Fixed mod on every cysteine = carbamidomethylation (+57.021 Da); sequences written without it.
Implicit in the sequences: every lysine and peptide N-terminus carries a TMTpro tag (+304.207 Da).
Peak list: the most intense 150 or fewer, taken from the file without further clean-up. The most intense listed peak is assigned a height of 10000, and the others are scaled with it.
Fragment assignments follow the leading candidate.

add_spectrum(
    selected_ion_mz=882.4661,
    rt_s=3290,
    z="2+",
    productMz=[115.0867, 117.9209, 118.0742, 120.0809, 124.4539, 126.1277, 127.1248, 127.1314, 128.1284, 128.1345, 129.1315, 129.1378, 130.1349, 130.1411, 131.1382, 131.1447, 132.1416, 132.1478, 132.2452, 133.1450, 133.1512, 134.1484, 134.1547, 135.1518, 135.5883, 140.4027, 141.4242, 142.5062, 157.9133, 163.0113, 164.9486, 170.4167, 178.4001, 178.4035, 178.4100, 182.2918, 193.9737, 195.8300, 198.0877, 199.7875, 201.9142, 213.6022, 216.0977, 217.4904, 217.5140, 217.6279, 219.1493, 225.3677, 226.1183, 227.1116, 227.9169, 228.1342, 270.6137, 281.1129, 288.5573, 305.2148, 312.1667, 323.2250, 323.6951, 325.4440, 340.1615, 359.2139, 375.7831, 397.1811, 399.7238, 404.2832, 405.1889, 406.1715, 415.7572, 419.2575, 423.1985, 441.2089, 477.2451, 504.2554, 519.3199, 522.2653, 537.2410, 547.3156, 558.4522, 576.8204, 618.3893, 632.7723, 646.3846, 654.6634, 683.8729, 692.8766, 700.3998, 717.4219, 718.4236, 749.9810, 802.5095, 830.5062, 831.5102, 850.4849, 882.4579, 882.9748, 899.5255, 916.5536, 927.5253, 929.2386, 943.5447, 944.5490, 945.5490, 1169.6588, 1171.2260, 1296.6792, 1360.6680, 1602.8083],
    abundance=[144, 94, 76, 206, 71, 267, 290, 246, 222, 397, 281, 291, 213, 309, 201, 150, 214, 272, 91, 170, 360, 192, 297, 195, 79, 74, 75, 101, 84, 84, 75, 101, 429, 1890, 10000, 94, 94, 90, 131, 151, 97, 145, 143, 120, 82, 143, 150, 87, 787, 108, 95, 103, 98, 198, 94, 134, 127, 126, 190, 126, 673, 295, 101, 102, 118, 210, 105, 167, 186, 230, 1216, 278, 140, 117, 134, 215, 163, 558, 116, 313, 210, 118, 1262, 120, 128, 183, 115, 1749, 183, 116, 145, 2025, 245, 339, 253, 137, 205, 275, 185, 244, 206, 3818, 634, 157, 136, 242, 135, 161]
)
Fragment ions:
ion	m/z
y_2 +FD	281.1129
b_1 +N	419.2575
b_2 +Q	547.3156
b_3 +V	646.3846
b_4 +A	717.4219
b_5 +L	830.5062
b_6 +N	944.5490
b_8 +PQ	1169.6588
b_4-NH3	700.3998
b_6-NH3	927.5253
a_2	519.3199
a_3	618.3893
a_5	802.5095
a_6	916.5536
internal NPQ	340.1615
internal PQNT	441.2089
F immonium	120.0809
cleaved tag	305.2148
reporter ion	126.1277
reporter ion	127.1248
reporter ion	127.1314
reporter ion	128.1284
reporter ion	128.1345
reporter ion	129.1315
reporter ion	129.1378
reporter ion	130.1349
reporter ion	130.1411
reporter ion	131.1382
reporter ion	131.1447
reporter ion	132.1416
reporter ion	132.1478
reporter ion	133.1450
reporter ion	133.1512
reporter ion	134.1484
reporter ion	134.1547
reporter ion	135.1518
b_4 13C	718.4236
b_5 13C	831.5102
b_6 13C	945.5490
Interpretation: NQVALNPQNTVFD (almost certain, 99%)
Modifications: only the fixed ones | Calculated mass: 1762.9175 Da | Precursor mass error: +0.1 ppm | Matched intensity: 44% | From protein: Heat shock 70 kDa protein 1A (HSPA1A, P0DMV8) | Protein positions: 57-69 | Protein's organism: Homo sapiens | Precursor neutral mass: 1762.918 Da | Stretches of unproven order: P7-Q8, N9-V11, F12-D13

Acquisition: Sampled organism(s): Homo sapiens. The sample: strain: HCT116; material: cell lysate; extract: soluble fraction after 48-58 °C heat gradient; multiplexed treatments: water control, O-acetyl-ADP-ribose, ADP-ribose, nicotinamide, NAD, AMP (1 mM each). Peptides were produced with trypsin as the protease. Acquisition: HCD on Orbitrap Fusion Lumos.